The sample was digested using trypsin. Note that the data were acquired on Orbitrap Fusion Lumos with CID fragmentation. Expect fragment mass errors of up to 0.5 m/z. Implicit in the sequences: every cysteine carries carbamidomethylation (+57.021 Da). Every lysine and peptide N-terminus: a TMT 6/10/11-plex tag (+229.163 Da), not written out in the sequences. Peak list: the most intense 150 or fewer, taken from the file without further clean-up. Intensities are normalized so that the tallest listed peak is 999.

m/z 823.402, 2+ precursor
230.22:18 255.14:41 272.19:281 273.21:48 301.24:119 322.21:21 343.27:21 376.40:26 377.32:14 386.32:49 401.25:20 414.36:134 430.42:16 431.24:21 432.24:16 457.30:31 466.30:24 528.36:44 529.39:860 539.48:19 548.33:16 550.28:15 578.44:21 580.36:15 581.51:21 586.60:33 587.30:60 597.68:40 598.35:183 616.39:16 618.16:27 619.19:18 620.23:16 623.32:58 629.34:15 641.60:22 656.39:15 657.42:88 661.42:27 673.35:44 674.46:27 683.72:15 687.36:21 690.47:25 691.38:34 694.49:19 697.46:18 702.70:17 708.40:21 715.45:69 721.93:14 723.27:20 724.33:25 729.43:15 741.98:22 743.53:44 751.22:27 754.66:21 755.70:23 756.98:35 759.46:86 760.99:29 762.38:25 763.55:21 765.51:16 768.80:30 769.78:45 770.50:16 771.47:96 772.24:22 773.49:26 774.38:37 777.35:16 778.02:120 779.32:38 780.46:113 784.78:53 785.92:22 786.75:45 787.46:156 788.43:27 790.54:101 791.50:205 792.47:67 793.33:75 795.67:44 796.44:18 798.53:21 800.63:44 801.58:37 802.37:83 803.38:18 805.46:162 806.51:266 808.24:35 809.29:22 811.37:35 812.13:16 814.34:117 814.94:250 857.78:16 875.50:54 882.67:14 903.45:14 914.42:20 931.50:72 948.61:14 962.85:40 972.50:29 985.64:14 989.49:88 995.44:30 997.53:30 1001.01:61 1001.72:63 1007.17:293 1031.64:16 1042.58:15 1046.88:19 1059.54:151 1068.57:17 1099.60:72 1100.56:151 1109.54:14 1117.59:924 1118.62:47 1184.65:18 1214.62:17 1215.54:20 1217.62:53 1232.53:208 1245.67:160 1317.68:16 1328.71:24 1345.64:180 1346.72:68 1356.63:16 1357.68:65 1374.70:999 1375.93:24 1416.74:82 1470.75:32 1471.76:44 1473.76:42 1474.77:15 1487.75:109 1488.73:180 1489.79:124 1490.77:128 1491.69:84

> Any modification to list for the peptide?
No modification to report.

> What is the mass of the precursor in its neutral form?
Taking the proton mass 1.00728 off the m/z and then multiplying by 2 gives 1644.789 Da.

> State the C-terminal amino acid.
Arginine, written R.

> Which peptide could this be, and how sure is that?
ALDQNCQWEPR (confidence 0.99)

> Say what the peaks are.
1374.70 → b9
1117.59 → y8
529.39 → b3
272.19 → y2
1232.53 → y9
1345.64 → y10
1245.67 → b8
1059.54 → b7
1100.56 → y8-NH3
414.36 → b2
301.24 → b1
814.34 → precursor-H2O^2
771.47 → b5
657.42 → b4
989.49 → y7
1099.60 → y8-H2O
931.50 → b6
715.45 → y5
1357.68 → b9-NH3
587.30 → y4
875.50 → y6
1217.62 → a8
386.32 → a2
1118.62 → y8 M+1
673.35 → y10^2
1471.76 → b10
743.53 → a5
972.50 → y7-NH3
1328.71 → y10-NH3
914.42 → b6-NH3
1215.54 → y9-NH3

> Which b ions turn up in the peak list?
b1, b2, b3, b4, b5, b6, b7, b8, b9 and b10.

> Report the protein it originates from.
Attractin (ATRN, O75882), residues 766 to 776.

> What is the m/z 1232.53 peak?
That's y9 at m/z 1232.53, in other words the last 9 residues (DQNCQWEPR), charge 1+.